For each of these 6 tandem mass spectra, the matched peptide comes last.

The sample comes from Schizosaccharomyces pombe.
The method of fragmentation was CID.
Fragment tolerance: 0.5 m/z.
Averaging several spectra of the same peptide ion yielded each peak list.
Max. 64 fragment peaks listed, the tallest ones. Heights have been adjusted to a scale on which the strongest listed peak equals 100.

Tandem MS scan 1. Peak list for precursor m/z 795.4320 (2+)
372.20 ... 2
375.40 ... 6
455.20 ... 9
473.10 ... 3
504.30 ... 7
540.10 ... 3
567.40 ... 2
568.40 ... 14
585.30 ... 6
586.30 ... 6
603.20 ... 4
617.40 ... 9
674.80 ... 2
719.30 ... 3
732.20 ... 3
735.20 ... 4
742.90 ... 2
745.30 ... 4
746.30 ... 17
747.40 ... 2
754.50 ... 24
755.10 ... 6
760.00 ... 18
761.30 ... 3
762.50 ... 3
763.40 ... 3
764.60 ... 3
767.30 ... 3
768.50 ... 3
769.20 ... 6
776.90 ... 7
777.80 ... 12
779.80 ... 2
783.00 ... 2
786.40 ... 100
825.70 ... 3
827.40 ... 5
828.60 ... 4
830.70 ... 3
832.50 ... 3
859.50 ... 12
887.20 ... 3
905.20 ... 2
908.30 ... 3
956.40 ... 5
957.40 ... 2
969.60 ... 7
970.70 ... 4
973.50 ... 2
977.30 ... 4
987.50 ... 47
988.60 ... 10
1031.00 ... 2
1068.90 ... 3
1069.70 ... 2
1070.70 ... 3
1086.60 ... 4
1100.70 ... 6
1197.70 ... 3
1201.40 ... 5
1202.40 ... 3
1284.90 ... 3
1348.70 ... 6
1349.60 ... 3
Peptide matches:
  QIM(ox)TIQIELESLR	0.99
Modified residues: oxidation on M3 | Chemical formula: C68H120N18O23S | Theoretical neutral mass: 1588.8494 Da | Backbone bonds with an ion: 7 of 12 | From protein: Heat shock protein 78, mitochondrial (hsp78, O74402)
Fragment annotation:
372.20 ... 2 = b3-NH3
375.40 ... 6 = unassigned
455.20 ... 9 = unassigned
473.10 ... 3 = unassigned
504.30 ... 7 = y4
540.10 ... 3 = unassigned
567.40 ... 2 = unassigned
568.40 ... 14 = unassigned
585.30 ... 6 = b5-H2O
586.30 ... 6 = unassigned
603.20 ... 4 = unassigned
617.40 ... 9 = y5
674.80 ... 2 = unassigned
719.30 ... 3 = unassigned
732.20 ... 3 = unassigned
735.20 ... 4 = unassigned
742.90 ... 2 = unassigned
745.30 ... 4 = unassigned
746.30 ... 17 = y6
747.40 ... 2 = y6 M+1
754.50 ... 24 = unassigned
755.10 ... 6 = unassigned
760.00 ... 18 = unassigned
761.30 ... 3 = unassigned
762.50 ... 3 = unassigned
763.40 ... 3 = unassigned
764.60 ... 3 = unassigned
767.30 ... 3 = unassigned
768.50 ... 3 = unassigned
769.20 ... 6 = unassigned
776.90 ... 7 = unassigned
777.80 ... 12 = unassigned
779.80 ... 2 = unassigned
783.00 ... 2 = unassigned
786.40 ... 100 = prec-H2O^2
825.70 ... 3 = unassigned
827.40 ... 5 = b7-NH3
828.60 ... 4 = unassigned
830.70 ... 3 = unassigned
832.50 ... 3 = unassigned
859.50 ... 12 = y7
887.20 ... 3 = unassigned
905.20 ... 2 = unassigned
908.30 ... 3 = unassigned
956.40 ... 5 = b8-NH3
957.40 ... 2 = b8-NH3 M+1
969.60 ... 7 = y8-H2O
970.70 ... 4 = y8-H2O M+1
973.50 ... 2 = b8
977.30 ... 4 = unassigned
987.50 ... 47 = y8
988.60 ... 10 = y8 M+1
1031.00 ... 2 = unassigned
1068.90 ... 3 = unassigned
1069.70 ... 2 = unassigned
1070.70 ... 3 = unassigned
1086.60 ... 4 = b9
1100.70 ... 6 = y9
1197.70 ... 3 = b10-H2O
1201.40 ... 5 = unassigned
1202.40 ... 3 = unassigned
1284.90 ... 3 = unassigned
1348.70 ... 6 = y11
1349.60 ... 3 = y11 M+1

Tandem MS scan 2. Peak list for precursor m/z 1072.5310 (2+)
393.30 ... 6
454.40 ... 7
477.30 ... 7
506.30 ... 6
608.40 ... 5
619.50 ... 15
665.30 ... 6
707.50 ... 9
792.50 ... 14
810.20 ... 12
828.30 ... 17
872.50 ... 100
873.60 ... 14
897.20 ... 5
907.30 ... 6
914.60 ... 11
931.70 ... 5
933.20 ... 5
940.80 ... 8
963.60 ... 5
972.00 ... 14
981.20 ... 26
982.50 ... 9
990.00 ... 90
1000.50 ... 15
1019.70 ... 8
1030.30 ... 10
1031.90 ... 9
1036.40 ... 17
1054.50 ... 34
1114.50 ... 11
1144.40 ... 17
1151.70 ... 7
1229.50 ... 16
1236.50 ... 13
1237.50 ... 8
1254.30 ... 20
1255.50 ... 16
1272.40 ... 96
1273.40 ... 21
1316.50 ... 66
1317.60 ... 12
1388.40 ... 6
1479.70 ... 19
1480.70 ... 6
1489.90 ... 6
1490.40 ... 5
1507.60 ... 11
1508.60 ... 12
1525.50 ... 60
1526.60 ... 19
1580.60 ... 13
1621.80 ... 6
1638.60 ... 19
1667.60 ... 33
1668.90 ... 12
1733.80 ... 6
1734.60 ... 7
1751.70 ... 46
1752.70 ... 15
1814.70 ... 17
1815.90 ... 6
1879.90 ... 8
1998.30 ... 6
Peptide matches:
  SEIFSTYSDNQPGVLIQVF	0.99
Modified residues: none | Chemical formula: C98H146N22O32 | Theoretical neutral mass: 2143.0474 Da | Backbone bonds with an ion: 13 of 18 | From protein: Probable heat shock protein ssa2 (ssa2, O59855)
Fragment annotation:
393.30 ... 6 = y3
454.40 ... 7 = unassigned
477.30 ... 7 = b4
506.30 ... 6 = y4
608.40 ... 5 = unassigned
619.50 ... 15 = y5
665.30 ... 6 = b6
707.50 ... 9 = unassigned
792.50 ... 14 = unassigned
810.20 ... 12 = b7-H2O
828.30 ... 17 = b7
872.50 ... 100 = y8
873.60 ... 14 = y8 M+1
897.20 ... 5 = b8-H2O
907.30 ... 6 = unassigned
914.60 ... 11 = unassigned
931.70 ... 5 = unassigned
933.20 ... 5 = unassigned
940.80 ... 8 = unassigned
963.60 ... 5 = unassigned
972.00 ... 14 = unassigned
981.20 ... 26 = unassigned
982.50 ... 9 = unassigned
990.00 ... 90 = unassigned
1000.50 ... 15 = y9
1019.70 ... 8 = unassigned
1030.30 ... 10 = b9
1031.90 ... 9 = unassigned
1036.40 ... 17 = unassigned
1054.50 ... 34 = unassigned
1114.50 ... 11 = y10
1144.40 ... 17 = b10
1151.70 ... 7 = unassigned
1229.50 ... 16 = y11
1236.50 ... 13 = unassigned
1237.50 ... 8 = unassigned
1254.30 ... 20 = b11-H2O
1255.50 ... 16 = b11-H2O M+1
1272.40 ... 96 = b11
1273.40 ... 21 = b11 M+1
1316.50 ... 66 = y12
1317.60 ... 12 = y12 M+1
1388.40 ... 6 = unassigned
1479.70 ... 19 = y13
1480.70 ... 6 = y13 M+1
1489.90 ... 6 = unassigned
1490.40 ... 5 = unassigned
1507.60 ... 11 = b14-H2O
1508.60 ... 12 = b14-NH3
1525.50 ... 60 = b14
1526.60 ... 19 = b14 M+1
1580.60 ... 13 = y14
1621.80 ... 6 = b15-NH3
1638.60 ... 19 = b15
1667.60 ... 33 = y15
1668.90 ... 12 = unassigned
1733.80 ... 6 = b16-H2O
1734.60 ... 7 = unassigned
1751.70 ... 46 = b16
1752.70 ... 15 = b16 M+1
1814.70 ... 17 = y16
1815.90 ... 6 = unassigned
1879.90 ... 8 = b17
1998.30 ... 6 = unassigned

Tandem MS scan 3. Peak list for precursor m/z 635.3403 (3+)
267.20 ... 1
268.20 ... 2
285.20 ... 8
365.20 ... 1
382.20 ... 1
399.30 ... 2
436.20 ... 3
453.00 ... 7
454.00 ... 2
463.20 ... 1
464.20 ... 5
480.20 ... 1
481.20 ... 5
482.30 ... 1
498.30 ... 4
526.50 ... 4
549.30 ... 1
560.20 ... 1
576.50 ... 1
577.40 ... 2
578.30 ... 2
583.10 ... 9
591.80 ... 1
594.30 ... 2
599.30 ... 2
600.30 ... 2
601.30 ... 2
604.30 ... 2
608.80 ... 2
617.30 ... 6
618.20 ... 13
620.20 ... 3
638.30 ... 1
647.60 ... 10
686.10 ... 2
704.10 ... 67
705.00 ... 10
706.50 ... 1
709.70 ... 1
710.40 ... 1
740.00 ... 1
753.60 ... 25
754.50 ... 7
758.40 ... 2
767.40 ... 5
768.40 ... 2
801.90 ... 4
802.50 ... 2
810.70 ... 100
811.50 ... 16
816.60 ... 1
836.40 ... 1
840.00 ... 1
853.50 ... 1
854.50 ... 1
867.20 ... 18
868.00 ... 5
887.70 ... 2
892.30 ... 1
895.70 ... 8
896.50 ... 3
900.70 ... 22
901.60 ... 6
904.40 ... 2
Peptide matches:
  NGLNVLELFHGPTFAFK	0.99
Modified residues: none | Chemical formula: C91H134N22O23 | Theoretical neutral mass: 1902.9992 Da | Backbone bonds with an ion: 10 of 16 | From protein: Threonine synthase (thrc, Q42598)
Fragment annotation:
267.20 ... 1 = unassigned
268.20 ... 2 = unassigned
285.20 ... 8 = b3
365.20 ... 1 = unassigned
382.20 ... 1 = unassigned
399.30 ... 2 = unassigned
436.20 ... 3 = unassigned
453.00 ... 7 = y8^2
454.00 ... 2 = unassigned
463.20 ... 1 = unassigned
464.20 ... 5 = unassigned
480.20 ... 1 = unassigned
481.20 ... 5 = b5-NH3
482.30 ... 1 = b5-NH3 M+1
498.30 ... 4 = b5
526.50 ... 4 = y9^2
549.30 ... 1 = unassigned
560.20 ... 1 = unassigned
576.50 ... 1 = unassigned
577.40 ... 2 = unassigned
578.30 ... 2 = unassigned
583.10 ... 9 = y10^2
591.80 ... 1 = unassigned
594.30 ... 2 = b6-NH3
599.30 ... 2 = unassigned
600.30 ... 2 = unassigned
601.30 ... 2 = unassigned
604.30 ... 2 = unassigned
608.80 ... 2 = unassigned
617.30 ... 6 = unassigned
618.20 ... 13 = unassigned
620.20 ... 3 = unassigned
638.30 ... 1 = unassigned
647.60 ... 10 = y11^2
686.10 ... 2 = unassigned
704.10 ... 67 = y12^2
705.00 ... 10 = unassigned
706.50 ... 1 = unassigned
709.70 ... 1 = unassigned
710.40 ... 1 = unassigned
740.00 ... 1 = unassigned
753.60 ... 25 = y13^2
754.50 ... 7 = unassigned
758.40 ... 2 = unassigned
767.40 ... 5 = y7
768.40 ... 2 = y7 M+1
801.90 ... 4 = unassigned
802.50 ... 2 = unassigned
810.70 ... 100 = y14^2
811.50 ... 16 = unassigned
816.60 ... 1 = unassigned
836.40 ... 1 = unassigned
840.00 ... 1 = unassigned
853.50 ... 1 = unassigned
854.50 ... 1 = unassigned
867.20 ... 18 = y15^2
868.00 ... 5 = unassigned
887.70 ... 2 = unassigned
892.30 ... 1 = unassigned
895.70 ... 8 = y16^2
896.50 ... 3 = unassigned
900.70 ... 22 = unassigned
901.60 ... 6 = unassigned
904.40 ... 2 = unassigned

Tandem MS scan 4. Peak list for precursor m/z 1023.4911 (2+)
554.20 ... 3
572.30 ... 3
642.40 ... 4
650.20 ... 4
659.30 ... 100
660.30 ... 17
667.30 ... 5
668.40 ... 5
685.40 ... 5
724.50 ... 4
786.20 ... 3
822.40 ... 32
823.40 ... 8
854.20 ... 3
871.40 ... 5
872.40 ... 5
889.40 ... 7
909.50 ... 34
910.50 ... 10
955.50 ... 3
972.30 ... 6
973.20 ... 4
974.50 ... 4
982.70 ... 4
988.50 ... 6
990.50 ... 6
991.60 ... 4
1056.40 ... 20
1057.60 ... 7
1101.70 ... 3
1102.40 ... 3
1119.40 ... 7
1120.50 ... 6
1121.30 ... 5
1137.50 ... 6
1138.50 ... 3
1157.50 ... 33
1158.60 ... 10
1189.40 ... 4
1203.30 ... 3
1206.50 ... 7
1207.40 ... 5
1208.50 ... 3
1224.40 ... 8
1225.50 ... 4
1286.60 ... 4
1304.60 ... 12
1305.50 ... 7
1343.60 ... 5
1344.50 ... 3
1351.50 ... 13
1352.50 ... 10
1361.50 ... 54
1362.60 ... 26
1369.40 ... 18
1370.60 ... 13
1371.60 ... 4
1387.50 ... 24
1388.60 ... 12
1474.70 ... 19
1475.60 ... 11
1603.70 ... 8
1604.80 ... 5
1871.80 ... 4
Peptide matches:
  SQNLEIGFTFSYPC(cam)VQR	0.99
Modified residues: carbamidomethylation on C14 | Chemical formula: C91H136N24O28S | Theoretical neutral mass: 2044.9677 Da | Backbone bonds with an ion: 10 of 16 | From protein: Hexokinase-1 (hxk1, Q09756)
Fragment annotation:
554.20 ... 3 = b5-H2O
572.30 ... 3 = b5
642.40 ... 4 = unassigned
650.20 ... 4 = unassigned
659.30 ... 100 = y5
660.30 ... 17 = y5 M+1
667.30 ... 5 = b6-H2O
668.40 ... 5 = unassigned
685.40 ... 5 = b6
724.50 ... 4 = unassigned
786.20 ... 3 = unassigned
822.40 ... 32 = y6
823.40 ... 8 = y6 M+1
854.20 ... 3 = unassigned
871.40 ... 5 = b8-H2O
872.40 ... 5 = unassigned
889.40 ... 7 = b8
909.50 ... 34 = y7
910.50 ... 10 = y7 M+1
955.50 ... 3 = unassigned
972.30 ... 6 = unassigned
973.20 ... 4 = unassigned
974.50 ... 4 = unassigned
982.70 ... 4 = unassigned
988.50 ... 6 = unassigned
990.50 ... 6 = b9
991.60 ... 4 = b9 M+1
1056.40 ... 20 = y8
1057.60 ... 7 = y8 M+1
1101.70 ... 3 = unassigned
1102.40 ... 3 = unassigned
1119.40 ... 7 = unassigned
1120.50 ... 6 = unassigned
1121.30 ... 5 = unassigned
1137.50 ... 6 = b10
1138.50 ... 3 = b10 M+1
1157.50 ... 33 = y9
1158.60 ... 10 = y9 M+1
1189.40 ... 4 = unassigned
1203.30 ... 3 = unassigned
1206.50 ... 7 = b11-H2O
1207.40 ... 5 = b11-H2O M+1
1208.50 ... 3 = unassigned
1224.40 ... 8 = b11
1225.50 ... 4 = b11 M+1
1286.60 ... 4 = y10-H2O
1304.60 ... 12 = y10
1305.50 ... 7 = y10 M+1
1343.60 ... 5 = y11-H2O
1344.50 ... 3 = unassigned
1351.50 ... 13 = unassigned
1352.50 ... 10 = unassigned
1361.50 ... 54 = y11
1362.60 ... 26 = y11 M+1
1369.40 ... 18 = unassigned
1370.60 ... 13 = unassigned
1371.60 ... 4 = unassigned
1387.50 ... 24 = b12
1388.60 ... 12 = b12 M+1
1474.70 ... 19 = y12
1475.60 ... 11 = y12 M+1
1603.70 ... 8 = y13
1604.80 ... 5 = y13 M+1
1871.80 ... 4 = b16

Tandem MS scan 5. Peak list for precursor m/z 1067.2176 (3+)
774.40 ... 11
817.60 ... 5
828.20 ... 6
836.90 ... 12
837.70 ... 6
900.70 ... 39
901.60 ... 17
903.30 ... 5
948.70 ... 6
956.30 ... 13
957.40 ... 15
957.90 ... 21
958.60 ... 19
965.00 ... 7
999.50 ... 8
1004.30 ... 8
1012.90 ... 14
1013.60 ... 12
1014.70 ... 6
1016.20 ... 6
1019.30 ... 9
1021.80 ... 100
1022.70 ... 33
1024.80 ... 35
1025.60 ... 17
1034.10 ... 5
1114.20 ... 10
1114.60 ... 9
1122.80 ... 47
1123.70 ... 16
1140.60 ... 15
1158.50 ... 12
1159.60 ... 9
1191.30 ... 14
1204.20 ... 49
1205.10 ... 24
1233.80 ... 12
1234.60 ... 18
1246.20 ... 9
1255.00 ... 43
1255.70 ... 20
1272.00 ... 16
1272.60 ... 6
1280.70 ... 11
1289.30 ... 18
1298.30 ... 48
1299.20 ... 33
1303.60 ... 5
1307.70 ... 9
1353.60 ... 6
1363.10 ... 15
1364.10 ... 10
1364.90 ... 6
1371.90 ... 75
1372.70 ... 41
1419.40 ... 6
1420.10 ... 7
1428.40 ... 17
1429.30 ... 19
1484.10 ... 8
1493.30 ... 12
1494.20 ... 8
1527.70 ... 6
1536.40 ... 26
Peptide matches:
  KSEIFSTYSDNQPGVLIQVFEGERARTK	0.99
Modified residues: none | Chemical formula: C141H223N39O46 | Theoretical neutral mass: 3198.6309 Da | Backbone bonds with an ion: 11 of 27 | From protein: Probable heat shock protein ssa2 (ssa2, O59855)
Fragment annotation:
774.40 ... 11 = unassigned
817.60 ... 5 = y7
828.20 ... 6 = unassigned
836.90 ... 12 = y22^3
837.70 ... 6 = unassigned
900.70 ... 39 = y16^2
901.60 ... 17 = unassigned
903.30 ... 5 = unassigned
948.70 ... 6 = unassigned
956.30 ... 13 = unassigned
957.40 ... 15 = unassigned
957.90 ... 21 = unassigned
958.60 ... 19 = unassigned
965.00 ... 7 = y17^2
999.50 ... 8 = unassigned
1004.30 ... 8 = unassigned
1012.90 ... 14 = unassigned
1013.60 ... 12 = unassigned
1014.70 ... 6 = unassigned
1016.20 ... 6 = unassigned
1019.30 ... 9 = unassigned
1021.80 ... 100 = y18^2
1022.70 ... 33 = unassigned
1024.80 ... 35 = y27^3
1025.60 ... 17 = unassigned
1034.10 ... 5 = unassigned
1114.20 ... 10 = unassigned
1114.60 ... 9 = unassigned
1122.80 ... 47 = y20^2
1123.70 ... 16 = unassigned
1140.60 ... 15 = b10-H2O
1158.50 ... 12 = b10
1159.60 ... 9 = b10 M+1
1191.30 ... 14 = unassigned
1204.20 ... 49 = y21^2
1205.10 ... 24 = unassigned
1233.80 ... 12 = unassigned
1234.60 ... 18 = unassigned
1246.20 ... 9 = unassigned
1255.00 ... 43 = y22^2
1255.70 ... 20 = unassigned
1272.00 ... 16 = unassigned
1272.60 ... 6 = b11
1280.70 ... 11 = unassigned
1289.30 ... 18 = unassigned
1298.30 ... 48 = y23^2
1299.20 ... 33 = unassigned
1303.60 ... 5 = y11-NH3
1307.70 ... 9 = unassigned
1353.60 ... 6 = unassigned
1363.10 ... 15 = unassigned
1364.10 ... 10 = unassigned
1364.90 ... 6 = unassigned
1371.90 ... 75 = y24^2
1372.70 ... 41 = unassigned
1419.40 ... 6 = y25-H2O^2
1420.10 ... 7 = unassigned
1428.40 ... 17 = y25^2
1429.30 ... 19 = unassigned
1484.10 ... 8 = unassigned
1493.30 ... 12 = unassigned
1494.20 ... 8 = unassigned
1527.70 ... 6 = unassigned
1536.40 ... 26 = y27^2

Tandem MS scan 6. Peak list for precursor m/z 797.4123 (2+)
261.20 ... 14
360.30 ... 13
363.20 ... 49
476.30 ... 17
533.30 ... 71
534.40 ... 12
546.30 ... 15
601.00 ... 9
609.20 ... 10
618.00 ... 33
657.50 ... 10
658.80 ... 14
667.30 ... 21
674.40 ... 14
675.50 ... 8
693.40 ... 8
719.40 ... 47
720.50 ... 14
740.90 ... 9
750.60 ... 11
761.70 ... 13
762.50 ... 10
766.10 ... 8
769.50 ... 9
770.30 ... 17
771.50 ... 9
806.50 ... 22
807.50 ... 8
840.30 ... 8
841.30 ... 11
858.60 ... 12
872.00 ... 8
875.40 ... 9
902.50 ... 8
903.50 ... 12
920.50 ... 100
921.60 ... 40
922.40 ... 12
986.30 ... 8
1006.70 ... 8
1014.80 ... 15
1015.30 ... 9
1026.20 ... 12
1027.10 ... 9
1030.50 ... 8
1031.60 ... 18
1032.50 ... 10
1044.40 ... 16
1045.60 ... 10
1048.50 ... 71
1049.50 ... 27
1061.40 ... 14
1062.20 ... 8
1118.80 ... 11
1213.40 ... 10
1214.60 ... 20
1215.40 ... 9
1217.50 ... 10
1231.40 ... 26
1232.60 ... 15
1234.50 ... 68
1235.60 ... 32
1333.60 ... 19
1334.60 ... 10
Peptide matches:
  LFVWQNSWGLSTR	0.99
Modified residues: none | Chemical formula: C75H108N20O19 | Theoretical neutral mass: 1592.8100 Da | Backbone bonds with an ion: 10 of 12 | From protein: Putative proline--tRNA ligase C19C7.06 (prs1, O60155)
Fragment annotation:
261.20 ... 14 = b2
360.30 ... 13 = b3 or y6^2
363.20 ... 49 = y3
476.30 ... 17 = y4
533.30 ... 71 = y5
534.40 ... 12 = y5 M+1
546.30 ... 15 = b4
601.00 ... 9 = unassigned
609.20 ... 10 = unassigned
618.00 ... 33 = y10^2
657.50 ... 10 = unassigned
658.80 ... 14 = unassigned
667.30 ... 21 = y11^2
674.40 ... 14 = b5
675.50 ... 8 = b5 M+1
693.40 ... 8 = unassigned
719.40 ... 47 = y6
720.50 ... 14 = y6 M+1
740.90 ... 9 = y12^2
750.60 ... 11 = unassigned
761.70 ... 13 = unassigned
762.50 ... 10 = unassigned
766.10 ... 8 = unassigned
769.50 ... 9 = unassigned
770.30 ... 17 = b6-H2O
771.50 ... 9 = unassigned
806.50 ... 22 = y7
807.50 ... 8 = y7 M+1
840.30 ... 8 = unassigned
841.30 ... 11 = unassigned
858.60 ... 12 = unassigned
872.00 ... 8 = unassigned
875.40 ... 9 = b7
902.50 ... 8 = unassigned
903.50 ... 12 = unassigned
920.50 ... 100 = y8
921.60 ... 40 = y8 M+1
922.40 ... 12 = unassigned
986.30 ... 8 = unassigned
1006.70 ... 8 = unassigned
1014.80 ... 15 = unassigned
1015.30 ... 9 = unassigned
1026.20 ... 12 = unassigned
1027.10 ... 9 = unassigned
1030.50 ... 8 = y9-H2O
1031.60 ... 18 = unassigned
1032.50 ... 10 = unassigned
1044.40 ... 16 = b8-NH3
1045.60 ... 10 = b8-NH3 M+1
1048.50 ... 71 = y9
1049.50 ... 27 = y9 M+1
1061.40 ... 14 = b8
1062.20 ... 8 = unassigned
1118.80 ... 11 = unassigned
1213.40 ... 10 = unassigned
1214.60 ... 20 = b10-NH3
1215.40 ... 9 = b10-NH3 M+1
1217.50 ... 10 = unassigned
1231.40 ... 26 = unassigned
1232.60 ... 15 = unassigned
1234.50 ... 68 = y10
1235.60 ... 32 = y10 M+1
1333.60 ... 19 = y11
1334.60 ... 10 = y11 M+1